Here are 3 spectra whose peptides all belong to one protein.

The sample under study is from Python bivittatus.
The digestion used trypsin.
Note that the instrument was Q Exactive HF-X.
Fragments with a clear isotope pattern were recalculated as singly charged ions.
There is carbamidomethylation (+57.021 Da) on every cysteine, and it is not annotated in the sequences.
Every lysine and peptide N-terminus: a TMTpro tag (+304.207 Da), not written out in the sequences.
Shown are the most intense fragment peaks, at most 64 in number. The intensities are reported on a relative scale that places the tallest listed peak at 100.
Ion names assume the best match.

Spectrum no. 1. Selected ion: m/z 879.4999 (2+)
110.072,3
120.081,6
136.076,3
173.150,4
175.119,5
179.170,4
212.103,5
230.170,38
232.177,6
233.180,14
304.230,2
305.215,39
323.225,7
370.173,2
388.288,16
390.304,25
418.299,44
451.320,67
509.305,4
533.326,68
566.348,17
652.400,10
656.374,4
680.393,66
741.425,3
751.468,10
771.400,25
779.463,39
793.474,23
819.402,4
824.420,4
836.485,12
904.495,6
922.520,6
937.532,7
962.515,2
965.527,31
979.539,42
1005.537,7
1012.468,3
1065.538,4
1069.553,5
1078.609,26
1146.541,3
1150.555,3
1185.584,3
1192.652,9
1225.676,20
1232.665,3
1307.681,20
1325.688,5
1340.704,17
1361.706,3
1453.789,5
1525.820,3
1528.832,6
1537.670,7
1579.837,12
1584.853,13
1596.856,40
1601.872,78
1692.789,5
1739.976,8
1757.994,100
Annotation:
mz,ion
451.320,y_1 +K
566.348,y_2 +D
793.474,y_4 +LN
922.520,y_5 +E
979.539,y_6 +G
1225.676,y_8 +FV
1340.704,y_9 +D
418.299,b_1 +I
533.326,b_2 +D
680.393,b_3 +F
779.463,b_4 +V
836.485,b_5 +G
965.527,b_6 +E
1078.609,b_7 +L
1192.652,b_8 +N
1307.681,b_9 +D
962.515,y_6-NH3
390.304,a_1
652.400,a_3
751.468,a_4
937.532,a_6
1757.994,precursor
120.081,Imm-F
305.215,cleaved tag
Proposed sequence: IDFVGELNDK (prob. 0.99)

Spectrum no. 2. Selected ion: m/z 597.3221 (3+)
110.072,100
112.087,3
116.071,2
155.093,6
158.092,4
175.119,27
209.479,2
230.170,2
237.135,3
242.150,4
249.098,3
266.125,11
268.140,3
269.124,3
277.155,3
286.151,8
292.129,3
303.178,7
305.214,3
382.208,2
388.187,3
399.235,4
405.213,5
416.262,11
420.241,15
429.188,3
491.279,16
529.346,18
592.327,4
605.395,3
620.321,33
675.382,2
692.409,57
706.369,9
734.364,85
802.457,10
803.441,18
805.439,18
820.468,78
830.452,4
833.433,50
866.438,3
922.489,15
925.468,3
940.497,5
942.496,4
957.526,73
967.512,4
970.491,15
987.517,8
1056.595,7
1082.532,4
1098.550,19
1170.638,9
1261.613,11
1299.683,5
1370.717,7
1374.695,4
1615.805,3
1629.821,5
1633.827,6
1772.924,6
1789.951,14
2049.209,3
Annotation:
mz,ion
175.119,y_1 +R
303.178,y_2 +Q
416.262,y_3 +L
529.346,y_4 +L
692.409,y_5 +Y
820.468,y_6 +Q
957.526,y_7 +H
1056.595,y_8 +V
1170.638,y_9 +N
1299.683,y_10 +E
1370.717,y_11 +A
420.241,b_1 +D
491.279,b_2 +A
620.321,b_3 +E
734.364,b_4 +N
833.433,b_5 +V
970.491,b_6 +H
1098.550,b_7 +Q
1261.613,b_8 +Y
1374.695,b_9 +L
158.092,y_1-NH3
286.151,y_2-NH3
399.235,y_3-NH3
675.382,y_5-NH3
803.441,y_6-NH3
940.497,y_7-NH3
592.327,a_3
706.369,a_4
805.439,a_5
942.496,a_6
1789.951,precursor
237.135,int(VH)
242.150,int(LQ)
266.125,int(HQ)
277.155,int(YL)
292.129,int(QY)
405.213,int(QYL)
429.188,int(HQY)
110.072,Imm-H
112.087,Imm-R-NH3
305.214,cleaved tag
Proposed sequence: DAENVHQYLLQR (prob. 0.99)

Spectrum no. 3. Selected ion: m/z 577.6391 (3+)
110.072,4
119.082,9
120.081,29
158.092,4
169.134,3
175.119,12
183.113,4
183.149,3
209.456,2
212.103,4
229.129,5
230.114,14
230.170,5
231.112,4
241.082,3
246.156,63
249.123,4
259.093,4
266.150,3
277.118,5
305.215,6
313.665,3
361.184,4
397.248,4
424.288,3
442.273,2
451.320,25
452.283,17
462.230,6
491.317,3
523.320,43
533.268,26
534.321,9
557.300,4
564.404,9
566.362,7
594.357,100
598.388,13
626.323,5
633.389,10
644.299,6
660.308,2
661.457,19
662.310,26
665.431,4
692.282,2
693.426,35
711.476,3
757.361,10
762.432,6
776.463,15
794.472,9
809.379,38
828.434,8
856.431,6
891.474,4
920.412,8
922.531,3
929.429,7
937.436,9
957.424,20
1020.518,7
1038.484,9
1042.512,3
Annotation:
mz,ion
175.119,y_1 +R
246.156,y_2 +A
361.184,y_3 +D
462.230,y_4 +T
533.268,y_5 +A
662.310,y_6 +E
809.379,y_7 +F
937.436,y_8 +Q
1038.484,y_9 +T
452.283,b_1 +F
523.320,b_2 +A
594.357,b_3 +A
693.426,b_4 +V
794.472,b_5 +T
922.531,b_6 +Q
158.092,y_1-NH3
229.129,y_2-NH3
644.299,y_6-H2O
920.412,y_8-NH3
776.463,b_5-H2O
424.288,a_1
566.362,a_3
665.431,a_4
212.103,int(TQ-H2O)
230.114,int(TQ)
249.123,int(FE-CO)
277.118,int(FE)
120.081,Imm-F
305.215,cleaved tag
Proposed sequence: FAAVTQFEATDAR (prob. 0.99)

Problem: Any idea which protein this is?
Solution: Aminopeptidase (NPEPPS, A0A9F2KV83).

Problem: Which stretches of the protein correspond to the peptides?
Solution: IDFVGELNDK (102-111), FAAVTQFEATDAR (129-141), DAENVHQYLLQR (857-868).

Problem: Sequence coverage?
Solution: Coverage = 35/875 residues = 4%.